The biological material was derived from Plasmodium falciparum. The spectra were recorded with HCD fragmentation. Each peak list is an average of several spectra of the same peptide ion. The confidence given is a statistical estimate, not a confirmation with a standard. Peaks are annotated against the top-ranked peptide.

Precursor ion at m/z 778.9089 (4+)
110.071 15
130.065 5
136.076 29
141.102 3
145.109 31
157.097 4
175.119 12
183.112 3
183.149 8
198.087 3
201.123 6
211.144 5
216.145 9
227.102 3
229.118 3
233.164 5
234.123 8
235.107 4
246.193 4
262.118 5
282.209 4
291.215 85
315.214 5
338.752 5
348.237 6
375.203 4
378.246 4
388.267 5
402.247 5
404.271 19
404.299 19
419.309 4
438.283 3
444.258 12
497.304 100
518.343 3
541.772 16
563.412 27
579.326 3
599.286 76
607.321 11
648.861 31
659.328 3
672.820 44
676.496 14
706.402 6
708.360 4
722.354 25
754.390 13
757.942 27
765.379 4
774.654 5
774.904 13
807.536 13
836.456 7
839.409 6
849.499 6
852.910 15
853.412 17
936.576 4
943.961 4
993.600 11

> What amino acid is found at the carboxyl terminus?
K = lysine.

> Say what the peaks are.
291.215 [y1]; 563.412 [y2]; 282.209 [y2++]; 676.496 [y3]; 338.752 [y3++]; 807.536 [y4]; 404.271 [y4++]; 936.576 [y5]; 993.600 [y6]; 497.304 [y6++]; 216.145 [b1]; 315.214 [b2]; 444.258 [b3]; 607.321 [b4]; 754.390 [b5]; 541.772 [b8++]; 599.286 [b9++]; 672.820 [b10++]; 722.354 [b11++]; 852.910 [b13++]; 943.961 [b15-H2O++]; 579.326 [a4]; 774.654 [p-NH3++++]; 183.112 [internal LS-H2O]; 201.123 [internal LS]; 229.118 [internal VE]; 234.123 [internal NF-CO]; 262.118 [internal NF]; 375.203 [internal NFL]; 136.076 [immonium Y]; 145.109 [whole tag]; 774.904 [p-NH3++++ 13C]; 853.412 [b13++ 13C]

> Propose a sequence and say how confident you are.
1. (itraq4)-AVEYFRGDDFVNFLSTNGEMLK(itraq4)K(itraq4), probability 0.99